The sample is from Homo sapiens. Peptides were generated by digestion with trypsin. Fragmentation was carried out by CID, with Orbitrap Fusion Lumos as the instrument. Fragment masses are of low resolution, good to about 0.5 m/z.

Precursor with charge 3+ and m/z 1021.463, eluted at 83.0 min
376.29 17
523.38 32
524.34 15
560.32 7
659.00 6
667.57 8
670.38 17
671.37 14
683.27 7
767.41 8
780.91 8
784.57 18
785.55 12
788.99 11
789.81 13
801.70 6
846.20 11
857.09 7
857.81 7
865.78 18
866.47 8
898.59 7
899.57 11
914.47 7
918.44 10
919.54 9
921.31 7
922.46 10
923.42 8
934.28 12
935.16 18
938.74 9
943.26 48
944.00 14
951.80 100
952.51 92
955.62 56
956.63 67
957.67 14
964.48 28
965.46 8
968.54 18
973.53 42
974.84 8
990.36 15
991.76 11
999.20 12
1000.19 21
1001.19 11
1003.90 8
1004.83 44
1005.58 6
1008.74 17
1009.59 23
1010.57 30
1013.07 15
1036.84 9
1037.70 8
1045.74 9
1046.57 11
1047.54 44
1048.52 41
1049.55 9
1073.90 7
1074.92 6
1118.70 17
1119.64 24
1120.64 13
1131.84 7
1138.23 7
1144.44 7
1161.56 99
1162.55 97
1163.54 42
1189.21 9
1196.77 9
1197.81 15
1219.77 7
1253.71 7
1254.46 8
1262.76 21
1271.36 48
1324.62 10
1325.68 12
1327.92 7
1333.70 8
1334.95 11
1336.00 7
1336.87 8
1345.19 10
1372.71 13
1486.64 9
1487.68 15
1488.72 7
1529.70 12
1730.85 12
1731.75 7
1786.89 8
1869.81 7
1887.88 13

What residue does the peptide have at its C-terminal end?
Lysine [K].

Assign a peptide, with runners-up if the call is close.
[TMT6plex]-NTDDNEENPNNNENTYGNNFFK[TMT6plex] - 0.99

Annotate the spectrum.
951.80 -> y14 2+ | 1161.56 -> b8 | 955.62 -> y6 | 1047.54 -> b7 | 523.38 -> y2 | 784.57 -> y4 | 865.78 -> b13 2+ | 376.29 -> y1 | 1008.74 -> y15 2+ | 1118.70 -> y7 | 670.38 -> y3 | 1372.71 -> b10 | 788.99 -> y11 2+ | 846.20 -> y12 2+ | 918.44 -> b6 | 922.46 -> b14 2+ | 1045.74 -> b16-H2O 2+ | 1486.64 -> b11 | 1786.89 -> y13-H2O | 667.57 -> y9 2+ | 1333.70 -> y9 | 767.41 -> y4-NH3 | 560.32 -> b3 | 1219.77 -> y8 | 898.59 -> y5 | 1144.44 -> b8-NH3

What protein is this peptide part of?
Testis-specific Y-encoded-like protein 2 (TSPYL2, Q9H2G4), residues 524 to 545.

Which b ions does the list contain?
b3, b6, b7, b8, b10, b11, b13 and b14.